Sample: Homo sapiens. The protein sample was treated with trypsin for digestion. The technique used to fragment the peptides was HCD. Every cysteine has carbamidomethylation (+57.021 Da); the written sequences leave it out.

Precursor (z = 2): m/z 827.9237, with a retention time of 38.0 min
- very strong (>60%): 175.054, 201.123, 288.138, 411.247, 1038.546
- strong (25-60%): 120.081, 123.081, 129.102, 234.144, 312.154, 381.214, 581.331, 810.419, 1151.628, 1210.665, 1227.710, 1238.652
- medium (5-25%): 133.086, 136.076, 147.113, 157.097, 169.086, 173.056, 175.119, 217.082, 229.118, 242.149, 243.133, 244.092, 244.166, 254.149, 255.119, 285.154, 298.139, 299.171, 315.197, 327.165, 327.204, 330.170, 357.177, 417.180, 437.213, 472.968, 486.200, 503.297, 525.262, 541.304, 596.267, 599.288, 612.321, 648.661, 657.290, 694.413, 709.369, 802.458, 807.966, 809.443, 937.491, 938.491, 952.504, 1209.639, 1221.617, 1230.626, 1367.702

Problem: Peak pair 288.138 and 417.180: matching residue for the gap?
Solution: The peaks are 129.042 apart, matching glutamate (E) with residue mass 129.043.

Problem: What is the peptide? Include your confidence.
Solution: [+43.0058]-MLESITNELSLFSK
Probability correct: 99%
Other contenders: n/a

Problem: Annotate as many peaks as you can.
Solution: 175.054 b1 | 1038.546 y9 | 201.123 internal SI | 288.138 b2 | 1238.652 y11 | 120.081 immonium F | 1151.628 y10 | 381.214 y3 | 234.144 y2 | 581.331 y5 | 129.102 y1-H2O | 486.200 b4-H2O | 938.491 y8 iso1 | 243.133 internal LE | 937.491 y8 | 1367.702 y12 | 417.180 b3 | 217.082 internal ES | 599.288 b5-H2O | 147.113 y1 | 357.177 internal NEL | 244.092 internal NE | 694.413 y6

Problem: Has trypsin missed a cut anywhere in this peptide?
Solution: No missed cleavages.